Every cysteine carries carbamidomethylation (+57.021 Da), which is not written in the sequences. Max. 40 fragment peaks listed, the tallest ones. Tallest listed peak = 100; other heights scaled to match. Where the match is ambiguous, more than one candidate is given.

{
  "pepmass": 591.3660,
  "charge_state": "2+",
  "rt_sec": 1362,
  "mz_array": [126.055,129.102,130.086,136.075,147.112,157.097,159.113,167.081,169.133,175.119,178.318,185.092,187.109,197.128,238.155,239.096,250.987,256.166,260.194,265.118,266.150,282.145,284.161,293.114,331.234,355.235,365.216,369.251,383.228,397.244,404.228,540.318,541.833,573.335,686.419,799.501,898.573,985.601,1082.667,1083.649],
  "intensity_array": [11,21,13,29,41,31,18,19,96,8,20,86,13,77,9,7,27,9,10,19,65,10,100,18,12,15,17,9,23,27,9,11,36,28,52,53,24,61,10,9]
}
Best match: VPSVILNQALK
Assignment confidence: very strong
Next best: nothing close
PTMs: none | Molecular formula: C54H96N14O15 | Explained intensity: 83% | Cleavages seen: 9 of 10 | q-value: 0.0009 | Neutral mass: 1180.717 Da | Residues whose order the peaks leave open: N7-Q8
Marked peaks: 129.102 y1-H2O, 130.086 y1-NH3, 147.112 y1, 157.097 int PS-CO, 159.113 int SV-CO, 167.081 int PS-H2O, 169.133 a2, 185.092 int PS, 187.109 int SV, 197.128 b2, 256.166 a3, 260.194 y2, 266.150 b3-H2O, 284.161 b3, 331.234 y3, 355.235 a4, 365.216 b4-H2O, 383.228 b4, 397.244 int PSVI, 541.833 y10++, 573.335 y5, 686.419 y6, 799.501 y7, 898.573 y8, 985.601 y9, 1082.667 y10

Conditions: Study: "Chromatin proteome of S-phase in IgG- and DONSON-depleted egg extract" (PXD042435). The sample analysed here came from Xenopus laevis. Experimental condition: material: egg extract replicating chromatin; fraction: band 08. Protease for the digest: trypsin. Instrument for these spectra: Orbitrap Fusion Lumos.